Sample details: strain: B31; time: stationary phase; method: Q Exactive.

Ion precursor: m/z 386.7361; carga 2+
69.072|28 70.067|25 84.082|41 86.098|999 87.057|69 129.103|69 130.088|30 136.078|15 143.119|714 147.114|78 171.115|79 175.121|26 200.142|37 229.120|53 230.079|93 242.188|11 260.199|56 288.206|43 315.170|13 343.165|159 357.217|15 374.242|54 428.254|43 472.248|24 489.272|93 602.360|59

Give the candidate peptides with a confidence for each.
GIIN[+0.9840]NLK (strong, 95%)

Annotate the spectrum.
mz,ion
86.098,immonium L/I
143.119,a2
343.165,internal-IN[+0.9840]N
230.079,internal-N[+0.9840]N
489.272,y4
171.115,b2
147.114,y1
129.103,y1-H2O
87.057,immonium N
602.360,y5
260.199,y2
374.242,y3
229.120,internal-IN[+0.9840]
84.082,immonium K-NH3
130.088,y1-NH3
472.248,y4-NH3
357.217,y3-NH3
242.188,y2-H2O

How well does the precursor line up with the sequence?
The theoretical m/z is 386.7318, which gives an error of +11.1 ppm.

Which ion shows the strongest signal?
Peak at m/z 86.098, assigned immonium L/I: the immonium ion of leucine or isoleucine.

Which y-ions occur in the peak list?
y1, y2, y3, y4 and y5.